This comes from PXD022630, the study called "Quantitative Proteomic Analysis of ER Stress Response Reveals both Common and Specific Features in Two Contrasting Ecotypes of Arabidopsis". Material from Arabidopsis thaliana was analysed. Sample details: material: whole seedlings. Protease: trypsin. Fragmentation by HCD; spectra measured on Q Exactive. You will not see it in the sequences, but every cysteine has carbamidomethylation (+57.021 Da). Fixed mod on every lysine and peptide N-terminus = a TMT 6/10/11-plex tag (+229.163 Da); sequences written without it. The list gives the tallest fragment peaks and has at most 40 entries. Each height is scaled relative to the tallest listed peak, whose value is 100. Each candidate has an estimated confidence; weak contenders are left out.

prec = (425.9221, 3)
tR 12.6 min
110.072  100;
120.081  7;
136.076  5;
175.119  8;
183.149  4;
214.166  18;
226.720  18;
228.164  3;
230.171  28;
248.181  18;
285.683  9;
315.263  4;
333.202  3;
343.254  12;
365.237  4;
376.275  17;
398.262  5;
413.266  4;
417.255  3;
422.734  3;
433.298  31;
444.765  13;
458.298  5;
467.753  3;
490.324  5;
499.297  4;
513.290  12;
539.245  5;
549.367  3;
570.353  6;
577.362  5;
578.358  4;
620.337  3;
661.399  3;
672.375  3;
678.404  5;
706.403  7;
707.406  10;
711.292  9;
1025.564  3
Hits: {"LFSEHGK": 0.99}
Elemental formula: C53[13C]8H96N12[15N]2O15; Theoretical neutral mass: 1274.7389 Da; Mass error: +4.4 ppm; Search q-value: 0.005
Ions assigned:
imm H	110.072
imm F	120.081
cleaved tag	230.171
y3++	285.683
a1	315.263
b1	343.254
y1	376.275
y2	433.298
b2	490.324
a3	549.367
y3	570.353
b3	577.362
b3 isotope	578.358
a4	678.404
b4	706.403